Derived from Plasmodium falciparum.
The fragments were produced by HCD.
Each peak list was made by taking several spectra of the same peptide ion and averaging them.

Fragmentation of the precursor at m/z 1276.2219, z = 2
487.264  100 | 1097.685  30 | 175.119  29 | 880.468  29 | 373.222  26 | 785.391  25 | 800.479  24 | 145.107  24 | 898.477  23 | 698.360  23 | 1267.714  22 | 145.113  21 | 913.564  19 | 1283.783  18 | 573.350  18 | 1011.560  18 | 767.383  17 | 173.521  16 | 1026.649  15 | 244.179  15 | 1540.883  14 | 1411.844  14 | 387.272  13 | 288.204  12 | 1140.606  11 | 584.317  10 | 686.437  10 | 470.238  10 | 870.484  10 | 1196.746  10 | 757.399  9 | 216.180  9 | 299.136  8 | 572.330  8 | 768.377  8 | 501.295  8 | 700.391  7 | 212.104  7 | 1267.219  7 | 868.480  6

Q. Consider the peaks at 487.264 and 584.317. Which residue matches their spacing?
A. Measured gap 97.053 versus residue mass 97.053: a match to proline (P).

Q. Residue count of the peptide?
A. Its length is 21 residues.

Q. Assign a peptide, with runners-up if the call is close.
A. {"[iTRAQ4plex]-VENPNSLLEQSVALLNLWVIR": "99%"}

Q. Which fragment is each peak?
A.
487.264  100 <b3> | 1097.685  30 <y9> | 175.119  29 <y1> | 880.468  29 <b7-H2O> | 373.222  26 <b2> | 785.391  25 <b6> | 800.479  24 <y6> | 145.107  24 <whole tag> | 898.477  23 <b7> | 698.360  23 <b5> | 1267.714  22 <p-NH3++> | 145.113  21 <unknown> | 913.564  19 <y7> | 1283.783  18 <y11> | 573.350  18 <y4> | 1011.560  18 <b8> | 767.383  17 <b6-H2O> | 173.521  16 <unknown> | 1026.649  15 <y8> | 244.179  15 <b1> | 1540.883  14 <y13> | 1411.844  14 <y12> | 387.272  13 <y3> | 288.204  12 <y2> | 1140.606  11 <b9> | 584.317  10 <b4> | 686.437  10 <y5> | 470.238  10 <b3-NH3> | 870.484  10 <a7> | 1196.746  10 <y10> | 757.399  9 <a6> | 216.180  9 <a1> | 299.136  8 <internal-PNS> | 572.330  8 <unknown> | 768.377  8 <b6-H2O 13C> | 501.295  8 <unknown> | 700.391  7 <unknown> | 212.104  7 <internal-NP> | 1267.219  7 <p-H2O++> | 868.480  6 <unknown>

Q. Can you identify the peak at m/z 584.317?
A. That's b4 at m/z 584.317, in other words the first 4 residues (VENP), charge 1+.

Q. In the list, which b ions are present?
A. b1, b2, b3, b4, b5, b6, b7, b8 and b9.

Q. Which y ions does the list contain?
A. y1, y2, y3, y4, y5, y6, y7, y8, y9, y10, y11, y12 and y13.